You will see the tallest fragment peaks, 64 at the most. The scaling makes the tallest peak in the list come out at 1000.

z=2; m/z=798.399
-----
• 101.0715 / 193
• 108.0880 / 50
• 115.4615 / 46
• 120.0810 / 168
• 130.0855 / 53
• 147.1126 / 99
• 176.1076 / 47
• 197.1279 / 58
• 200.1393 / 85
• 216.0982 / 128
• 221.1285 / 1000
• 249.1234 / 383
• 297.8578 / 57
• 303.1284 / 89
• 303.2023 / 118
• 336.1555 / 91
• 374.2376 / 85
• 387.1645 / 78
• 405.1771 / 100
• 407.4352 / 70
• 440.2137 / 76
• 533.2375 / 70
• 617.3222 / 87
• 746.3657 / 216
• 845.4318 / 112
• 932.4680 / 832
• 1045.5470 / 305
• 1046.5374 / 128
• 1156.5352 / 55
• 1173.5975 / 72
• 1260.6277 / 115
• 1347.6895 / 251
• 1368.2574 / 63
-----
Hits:
1. TFSSQISVENEAGVK [very strong, 99%]
Theoretical neutral mass: 1594.7839 Da | Share of listed intensity explained: 85% | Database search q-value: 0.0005 | Residues whose order the peaks leave open: T1-F2, N10-E11, G13-V14
Assigned peaks: [(147.1126, "y1"), (303.2023, "y3"), (374.2376, "y4"), (617.3222, "y6"), (746.3657, "y7"), (845.4318, "y8"), (932.4680, "y9"), (1045.5470, "y10"), (1173.5975, "y11"), (1260.6277, "y12"), (1347.6895, "y13"), (249.1234, "b2"), (336.1555, "b3"), (130.0855, "y1-NH3"), (405.1771, "b4-H2O"), (533.2375, "b5-H2O"), (221.1285, "a2"), (216.0982, "int(SQ)"), (303.1284, "int(SSQ)"), (101.0715, "immonium Q"), (120.0810, "immonium F")]

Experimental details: The proteins had been digested by trypsin. The mass spectrometer used was Q Exactive HF, with HCD as the fragmentation method.